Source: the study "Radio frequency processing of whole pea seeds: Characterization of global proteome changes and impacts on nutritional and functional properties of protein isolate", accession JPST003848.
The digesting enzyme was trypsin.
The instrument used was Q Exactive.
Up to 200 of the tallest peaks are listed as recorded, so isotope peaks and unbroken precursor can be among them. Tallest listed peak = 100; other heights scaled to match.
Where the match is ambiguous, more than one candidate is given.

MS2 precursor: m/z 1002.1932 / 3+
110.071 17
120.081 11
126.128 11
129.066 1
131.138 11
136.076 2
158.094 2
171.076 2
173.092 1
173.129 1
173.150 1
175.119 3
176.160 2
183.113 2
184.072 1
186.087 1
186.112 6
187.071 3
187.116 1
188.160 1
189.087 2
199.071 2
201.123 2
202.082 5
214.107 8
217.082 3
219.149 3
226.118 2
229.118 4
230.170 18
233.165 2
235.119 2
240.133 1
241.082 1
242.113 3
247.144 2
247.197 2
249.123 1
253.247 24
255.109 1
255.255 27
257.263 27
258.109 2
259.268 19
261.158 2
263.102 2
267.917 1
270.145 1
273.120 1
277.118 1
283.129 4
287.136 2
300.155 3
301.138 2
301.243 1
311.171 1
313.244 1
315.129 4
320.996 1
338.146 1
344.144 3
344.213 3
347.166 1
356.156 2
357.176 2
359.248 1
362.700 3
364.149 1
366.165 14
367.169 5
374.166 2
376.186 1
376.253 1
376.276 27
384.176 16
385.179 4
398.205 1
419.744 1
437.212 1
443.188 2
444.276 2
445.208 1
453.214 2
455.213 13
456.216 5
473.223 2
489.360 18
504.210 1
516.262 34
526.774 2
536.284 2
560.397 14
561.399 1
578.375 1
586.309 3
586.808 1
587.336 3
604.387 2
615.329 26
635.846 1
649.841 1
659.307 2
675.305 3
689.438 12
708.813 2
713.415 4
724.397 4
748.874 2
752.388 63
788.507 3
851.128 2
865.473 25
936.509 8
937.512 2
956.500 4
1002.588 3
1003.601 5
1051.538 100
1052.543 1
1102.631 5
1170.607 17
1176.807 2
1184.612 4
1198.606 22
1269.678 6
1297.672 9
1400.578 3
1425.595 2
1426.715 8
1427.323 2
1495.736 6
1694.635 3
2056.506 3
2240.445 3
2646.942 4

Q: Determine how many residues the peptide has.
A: Length: 23 residues.

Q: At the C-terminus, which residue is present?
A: Residue: lysine (K).

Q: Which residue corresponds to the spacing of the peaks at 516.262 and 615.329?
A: The gap is 99.067, which matches valine (V), residue mass 99.068.

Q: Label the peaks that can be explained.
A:
ion	m/z
y1	376.276
y2	489.360
y3	560.397
y4	689.438
y5	788.507
y8	1102.631
b1	344.213
b3	516.262
b4	615.329
b5	752.388
b6	865.473
b7	936.509
b8	1051.538
b9	1198.606
b10	1297.672
b11	1426.715
y1-NH3	359.248
b12-H2O	1495.736
a4	587.336
a5	724.397
a9	1170.607
a10	1269.678
int. AD	187.071
int. ES-CO	189.087
int. ES-H2O	199.071
int. VE-CO	201.123
int. ES	217.082
int. FV-CO	219.149
int. VE	229.118
int. FL-CO	233.165
int. FV	247.144
int. EF-CO	249.123
int. EQ	258.109
int. FL	261.158
int. DF	263.102
int. EF	277.118
int. LAD	300.155
int. GEQ	315.129
int. EQV	357.176
int. SEF	364.149
int. FVE	376.186
int. HLAD	437.212
imm H	110.071
imm F	120.081
intact tag	230.170
tag reporter	126.128
tag reporter	131.138
y3 M+1	561.399
b7 M+1	937.512
b8 M+1	1052.543

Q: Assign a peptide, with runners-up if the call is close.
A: (+229.16)-NGDVHLADFVESEFLGEQVEAIK(+229.16) [0.99]